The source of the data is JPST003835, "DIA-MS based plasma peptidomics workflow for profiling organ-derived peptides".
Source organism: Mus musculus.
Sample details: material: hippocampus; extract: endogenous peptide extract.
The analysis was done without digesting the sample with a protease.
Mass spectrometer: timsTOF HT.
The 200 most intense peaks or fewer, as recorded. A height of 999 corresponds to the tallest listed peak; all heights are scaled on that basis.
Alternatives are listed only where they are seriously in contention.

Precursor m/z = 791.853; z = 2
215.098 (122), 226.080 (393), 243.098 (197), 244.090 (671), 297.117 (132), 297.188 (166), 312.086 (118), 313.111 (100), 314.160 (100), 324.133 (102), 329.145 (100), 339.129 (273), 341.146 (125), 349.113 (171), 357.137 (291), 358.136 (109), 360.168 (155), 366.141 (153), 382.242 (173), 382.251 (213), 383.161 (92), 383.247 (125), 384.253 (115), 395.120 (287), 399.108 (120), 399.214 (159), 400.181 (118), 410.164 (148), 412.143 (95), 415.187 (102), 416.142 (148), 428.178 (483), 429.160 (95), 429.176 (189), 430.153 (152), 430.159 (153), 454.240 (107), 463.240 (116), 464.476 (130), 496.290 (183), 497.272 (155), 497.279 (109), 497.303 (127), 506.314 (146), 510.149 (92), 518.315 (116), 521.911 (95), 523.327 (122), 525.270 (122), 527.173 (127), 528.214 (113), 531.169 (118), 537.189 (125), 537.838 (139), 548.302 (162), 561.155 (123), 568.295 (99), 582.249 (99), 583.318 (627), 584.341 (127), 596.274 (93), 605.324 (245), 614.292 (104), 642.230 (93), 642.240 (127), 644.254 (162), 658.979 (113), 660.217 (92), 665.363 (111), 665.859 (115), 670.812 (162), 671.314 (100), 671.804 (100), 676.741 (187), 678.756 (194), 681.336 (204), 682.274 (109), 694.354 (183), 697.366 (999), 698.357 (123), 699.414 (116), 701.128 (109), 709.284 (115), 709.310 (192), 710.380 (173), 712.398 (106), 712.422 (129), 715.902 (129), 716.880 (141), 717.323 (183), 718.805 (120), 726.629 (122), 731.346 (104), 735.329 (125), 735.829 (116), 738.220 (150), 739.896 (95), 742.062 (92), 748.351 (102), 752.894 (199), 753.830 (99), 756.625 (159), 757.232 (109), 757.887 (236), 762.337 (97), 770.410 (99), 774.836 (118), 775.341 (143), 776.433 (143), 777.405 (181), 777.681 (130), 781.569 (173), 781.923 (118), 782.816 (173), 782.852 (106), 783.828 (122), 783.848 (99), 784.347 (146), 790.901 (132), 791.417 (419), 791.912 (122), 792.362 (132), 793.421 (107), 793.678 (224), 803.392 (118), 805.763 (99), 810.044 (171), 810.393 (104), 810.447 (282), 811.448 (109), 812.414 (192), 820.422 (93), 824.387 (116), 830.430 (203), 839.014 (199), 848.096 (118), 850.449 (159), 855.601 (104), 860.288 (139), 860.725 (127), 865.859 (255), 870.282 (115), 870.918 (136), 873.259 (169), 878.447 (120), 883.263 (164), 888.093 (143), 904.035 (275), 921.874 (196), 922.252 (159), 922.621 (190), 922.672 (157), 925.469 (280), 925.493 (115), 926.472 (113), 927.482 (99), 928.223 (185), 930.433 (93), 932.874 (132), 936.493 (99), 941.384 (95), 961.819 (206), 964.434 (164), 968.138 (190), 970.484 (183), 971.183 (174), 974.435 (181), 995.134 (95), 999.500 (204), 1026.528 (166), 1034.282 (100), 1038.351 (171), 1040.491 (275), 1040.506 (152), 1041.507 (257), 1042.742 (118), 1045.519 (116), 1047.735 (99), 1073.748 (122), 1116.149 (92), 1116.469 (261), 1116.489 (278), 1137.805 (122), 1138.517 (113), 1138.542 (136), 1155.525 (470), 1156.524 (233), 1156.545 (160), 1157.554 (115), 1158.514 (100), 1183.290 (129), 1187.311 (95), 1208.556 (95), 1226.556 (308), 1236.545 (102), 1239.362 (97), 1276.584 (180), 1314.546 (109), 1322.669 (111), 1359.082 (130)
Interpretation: (ac)-AENADDDLNSNLLH (near certain)
Modifications: acetylation on the N-terminus | Molecular formula: C64H99N19O28 | Calculated mass: 1581.6907 Da | Matched intensity: 23% | Cleavages seen: 12 of 13 | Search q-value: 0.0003 | Species: Mus musculus | Precursor neutral mass: 1581.691 Da | Order taken from the database: L13-H14
Fragment assignments: 382.242 [y3], 496.290 [y4], 583.318 [y5], 697.366 [y6], 810.447 [y7], 925.469 [y8], 463.240 [y8++], 1040.506 [y9], 1155.525 [y10], 1226.556 [y11], 670.812 [y12++], 735.329 [y13++], 243.098 [b2], 357.137 [b3], 428.178 [b4], 1314.546 [b12], 454.240 [y8-H2O++], 1138.517 [y10-NH3], 1208.556 [y11-H2O], 339.129 [b3-H2O], 410.164 [b4-H2O], 215.098 [a2], 329.145 [a3], 400.181 [a4], 782.852 [p-H2O++], 416.142 [internal NADD], 430.159 [internal ENAD], 671.314 [y12++ M+1], 735.829 [y13++ M+1], 811.448 [y7 M+1], 926.472 [y8 M+1], 927.482 [y8 M+2], 1156.524 [y10 M+1]